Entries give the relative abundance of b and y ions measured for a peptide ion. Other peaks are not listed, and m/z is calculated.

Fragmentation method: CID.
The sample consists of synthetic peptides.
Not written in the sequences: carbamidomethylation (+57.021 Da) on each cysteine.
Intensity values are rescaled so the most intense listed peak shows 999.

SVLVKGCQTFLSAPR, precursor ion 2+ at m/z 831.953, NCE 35
272.17	40 (y2)
300.19	170 (b3)
343.21	40 (y3)
372.71	10 (b7++)
399.26	90 (b4)
430.24	100 (y4)
527.36	10 (b5)
543.32	70 (y5)
584.38	40 (b6)
632.83	330 (y11++)
682.36	250 (y12++)
690.39	60 (y6)
738.90	310 (y13++)
744.41	30 (b7)
788.44	70 (y14++)
791.44	100 (y7)
872.47	20 (b8)
919.50	60 (y8)
973.51	20 (b9)
1079.53	110 (y9)
1120.58	40 (b10)
1136.55	999 (y10)
1233.67	50 (b11)
1264.65	280 (y11)
1320.70	60 (b12)
1363.72	50 (y12)
1391.74	50 (b13)

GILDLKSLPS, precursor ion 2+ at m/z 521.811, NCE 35
171.11	60 (b2)
203.10	470 (y2)
284.20	80 (b3)
316.19	30 (y3)
380.22	20 (y7++)
399.22	100 (b4)
403.22	40 (y4)
420.76	50 (b8++)
436.76	240 (y8++)
469.29	200 (b9++)
493.30	390 (y9++)
512.31	819 (b5)
531.31	150 (y5)
640.40	100 (b6)
644.40	120 (y6)
727.43	30 (b7)
759.42	260 (y7)
840.52	999 (b8)
872.51	230 (y8)

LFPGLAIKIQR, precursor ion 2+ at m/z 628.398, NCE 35
261.16	10 (b2)
416.26	20 (y3)
498.32	999 (y9++)
528.32	10 (b5)
544.36	40 (y4)
571.86	30 (y10++)
599.36	30 (b6)
657.44	30 (y5)
712.44	20 (b7)
728.48	40 (y6)
898.58	10 (y8)
995.64	90 (y9)